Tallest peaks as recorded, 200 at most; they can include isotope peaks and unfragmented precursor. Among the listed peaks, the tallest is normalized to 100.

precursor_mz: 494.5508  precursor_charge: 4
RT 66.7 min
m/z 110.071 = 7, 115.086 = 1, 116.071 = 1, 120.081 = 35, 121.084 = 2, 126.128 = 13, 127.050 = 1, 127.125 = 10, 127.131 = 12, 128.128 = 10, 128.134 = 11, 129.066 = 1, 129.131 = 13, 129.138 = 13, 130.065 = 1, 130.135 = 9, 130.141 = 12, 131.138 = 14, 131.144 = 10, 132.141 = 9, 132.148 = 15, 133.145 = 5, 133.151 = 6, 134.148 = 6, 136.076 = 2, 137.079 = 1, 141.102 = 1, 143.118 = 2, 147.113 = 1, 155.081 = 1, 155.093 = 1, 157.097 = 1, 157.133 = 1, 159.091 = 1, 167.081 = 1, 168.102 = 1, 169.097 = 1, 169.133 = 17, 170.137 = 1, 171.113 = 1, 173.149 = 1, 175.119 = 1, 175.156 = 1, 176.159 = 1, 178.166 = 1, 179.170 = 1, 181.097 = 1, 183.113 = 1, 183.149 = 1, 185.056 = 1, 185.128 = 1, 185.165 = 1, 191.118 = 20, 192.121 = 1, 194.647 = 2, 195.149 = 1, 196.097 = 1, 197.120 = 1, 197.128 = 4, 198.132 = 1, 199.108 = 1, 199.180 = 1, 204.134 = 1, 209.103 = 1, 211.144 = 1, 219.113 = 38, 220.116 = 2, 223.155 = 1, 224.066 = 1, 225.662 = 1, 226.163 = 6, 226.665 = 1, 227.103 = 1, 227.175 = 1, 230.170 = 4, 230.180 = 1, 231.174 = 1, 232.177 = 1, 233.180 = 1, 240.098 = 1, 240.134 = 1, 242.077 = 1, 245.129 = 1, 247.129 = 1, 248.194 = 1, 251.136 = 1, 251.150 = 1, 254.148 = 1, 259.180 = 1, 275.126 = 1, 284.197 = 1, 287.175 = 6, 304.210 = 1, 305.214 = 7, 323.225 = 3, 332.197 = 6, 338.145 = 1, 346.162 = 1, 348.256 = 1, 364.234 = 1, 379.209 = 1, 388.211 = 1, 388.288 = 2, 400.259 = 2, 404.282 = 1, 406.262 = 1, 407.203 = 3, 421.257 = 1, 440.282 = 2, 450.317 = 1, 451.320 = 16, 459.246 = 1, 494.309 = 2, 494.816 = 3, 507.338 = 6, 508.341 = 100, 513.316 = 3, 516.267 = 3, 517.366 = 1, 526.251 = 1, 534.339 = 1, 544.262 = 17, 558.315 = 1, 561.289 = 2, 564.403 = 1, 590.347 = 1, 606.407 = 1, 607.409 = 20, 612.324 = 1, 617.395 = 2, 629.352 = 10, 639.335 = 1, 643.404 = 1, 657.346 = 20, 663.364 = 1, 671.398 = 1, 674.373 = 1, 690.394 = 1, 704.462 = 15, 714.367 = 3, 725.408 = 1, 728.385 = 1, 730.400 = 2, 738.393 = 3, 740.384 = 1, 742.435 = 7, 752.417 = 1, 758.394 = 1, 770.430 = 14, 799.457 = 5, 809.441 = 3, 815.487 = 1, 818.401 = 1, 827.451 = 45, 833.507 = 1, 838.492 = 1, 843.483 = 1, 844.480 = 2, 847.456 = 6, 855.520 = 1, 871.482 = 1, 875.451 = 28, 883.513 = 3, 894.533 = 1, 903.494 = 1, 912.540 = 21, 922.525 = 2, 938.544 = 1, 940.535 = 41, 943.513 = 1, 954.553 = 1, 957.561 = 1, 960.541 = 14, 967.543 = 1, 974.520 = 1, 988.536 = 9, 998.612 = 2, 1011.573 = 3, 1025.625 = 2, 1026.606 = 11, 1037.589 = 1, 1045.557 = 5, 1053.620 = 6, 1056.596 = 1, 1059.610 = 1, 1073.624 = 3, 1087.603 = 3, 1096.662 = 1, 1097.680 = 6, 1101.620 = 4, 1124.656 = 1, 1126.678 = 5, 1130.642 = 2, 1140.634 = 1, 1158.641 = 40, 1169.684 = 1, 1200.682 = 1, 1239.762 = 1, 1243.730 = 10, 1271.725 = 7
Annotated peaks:
| m/z | ion |
|---|---|
| 451.320 | y1 |
| 226.163 | y1^2 |
| 508.341 | y2 |
| 607.409 | y3 |
| 304.210 | y3^2 |
| 704.462 | y4 |
| 219.113 | b2 |
| 332.197 | b3 |
| 738.393 | b7 |
| 875.451 | b8 |
| 988.536 | b9 |
| 1101.620 | b10 |
| 1158.641 | b11 |
| 1271.725 | b12 |
| 1140.634 | b11-H2O |
| 191.118 | a2 |
| 847.456 | a8 |
| 960.541 | a9 |
| 1073.624 | a10 |
| 1130.642 | a11 |
| 1243.730 | a12 |
| 143.118 | int(LG-CO) |
| 157.097 | int(VG) |
| 157.133 | int(AL-CO) |
| 169.133 | int(PV-CO) |
| 171.113 | int(LG) |
| 181.097 | int(PT-H2O) |
| 183.149 | int(LP-CO) |
| 185.128 | int(AL) |
| 197.128 | int(PV) |
| 199.108 | int(PT) |
| 199.180 | int(IL-CO) |
| 209.103 | int(AH) |
| 211.144 | int(LP) |
| 223.155 | int(HI-CO) |
| 227.175 | int(IL) |
| 247.129 | int(HH-CO) |
| 251.150 | int(HI) |
| 254.148 | int(PVG) |
| 275.126 | int(HH) |
| 284.197 | int(ILG) |
| 346.162 | int(AHH) |
| 364.234 | int(HIL) |
| 388.211 | int(HHI) |
| 407.203 | int(PTAH) |
| 421.257 | int(HILG) |
| 459.246 | int(AHHI) |
| 544.262 | int(PTAHH) |
| 657.346 | int(PTAHHI) |
| 110.071 | immonium H |
| 120.081 | immonium F |
| 305.214 | tag ion |
| 126.128 | reporter |
| 127.125 | reporter |
| 127.131 | reporter |
| 128.128 | reporter |
| 128.134 | reporter |
| 129.131 | reporter |
| 129.138 | reporter |
| 130.135 | reporter |
| 130.141 | reporter |
| 131.138 | reporter |
| 131.144 | reporter |
| 132.141 | reporter |
| 132.148 | reporter |
| 133.145 | reporter |
| 133.151 | reporter |
| 134.148 | reporter |
| 121.084 | immonium F 13C |
| 170.137 | int(PV-CO) 13C |
| 192.121 | a2 13C |
| 198.132 | int(PV) 13C |
| 220.116 | b2 13C |
| 226.665 | y1^2 13C |
Likeliest peptide: FALPTAHHILGLPVGK(tmtpro) [secure, 99%]
Modifications: a TMTpro tag on K16 | Chemical formula: C88[13C]7H152N22[15N]2O21 | Precursor error: +0.1 ppm | Intensity explained: 68% | Bonds covered: 11 of 15 | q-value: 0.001 | Protein: NADH-cytochrome b5 reductase 1 (Cyb5r1, Q5EB81) | Protein positions: 66-81 | Species: Rattus norvegicus | Stretches of unproven order: F1-A2, P4-H7

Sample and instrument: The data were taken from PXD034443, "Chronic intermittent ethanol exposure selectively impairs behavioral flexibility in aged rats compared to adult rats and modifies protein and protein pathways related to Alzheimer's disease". Biological source: Rattus norvegicus. The sample: material: hippocampus; time: young adult (8 weeks old at start); tmt mix: ethanol gavage and water gavage rats; fraction: 21. The protease used was trypsin. Recorded on Q Exactive HF.